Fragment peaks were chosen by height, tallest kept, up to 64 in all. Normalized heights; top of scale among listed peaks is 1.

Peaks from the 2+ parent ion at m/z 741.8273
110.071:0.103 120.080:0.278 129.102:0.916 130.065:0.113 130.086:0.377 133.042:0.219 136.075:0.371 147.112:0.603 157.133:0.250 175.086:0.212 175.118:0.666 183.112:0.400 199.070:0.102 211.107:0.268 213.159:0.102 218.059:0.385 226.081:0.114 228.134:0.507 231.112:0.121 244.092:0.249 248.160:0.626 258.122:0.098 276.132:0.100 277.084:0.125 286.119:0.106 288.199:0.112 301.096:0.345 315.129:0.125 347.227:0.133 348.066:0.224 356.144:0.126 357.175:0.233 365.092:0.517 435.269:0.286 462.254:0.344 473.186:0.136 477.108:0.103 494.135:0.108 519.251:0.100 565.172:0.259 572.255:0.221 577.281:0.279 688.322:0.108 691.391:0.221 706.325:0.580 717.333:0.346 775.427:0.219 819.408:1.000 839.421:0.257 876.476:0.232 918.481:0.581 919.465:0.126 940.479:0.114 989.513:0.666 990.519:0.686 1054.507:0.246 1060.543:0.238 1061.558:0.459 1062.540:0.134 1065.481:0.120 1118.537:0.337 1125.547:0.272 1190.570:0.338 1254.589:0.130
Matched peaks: 147.11 = y1, 248.16 = y2, 347.23 = y3, 462.25 = y4, 577.28 = y5, 706.33 = y6, 819.41 = y7, 918.48 = y8, 989.51 = y9, 218.06 = b2, 365.09 = b3, 494.14 = b4, 565.17 = b5, 129.10 = y1-H2O, 130.09 = y1-NH3, 688.32 = y6-H2O, 301.10 = b3-CH4SO, 133.04 = a1, 473.19 = internal IEDD, 990.52 = y9 isotope
Interpretation: C[+57.0215]GM[+15.9949]EAVIEDDVTK
How sure: confident, 99%
PTMs: carbamidomethylation on C1 and oxidation on M3
Formula: C59H99N15O25S2
Monoisotopic mass: 1481.6378 Da
Intensity explained: 48%
Bonds covered: 11 of 12
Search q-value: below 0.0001
Species: Mytilus edulis
Observed mass: 1481.640 Da

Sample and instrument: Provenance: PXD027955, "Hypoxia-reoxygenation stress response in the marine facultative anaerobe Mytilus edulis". The sample is from Mytilus edulis. The sample: material: digestive gland mitochondria; extract: phosphoprotein enrichment; treatment: normoxic control. Digest: trypsin. Spectrometer: Q Exactive.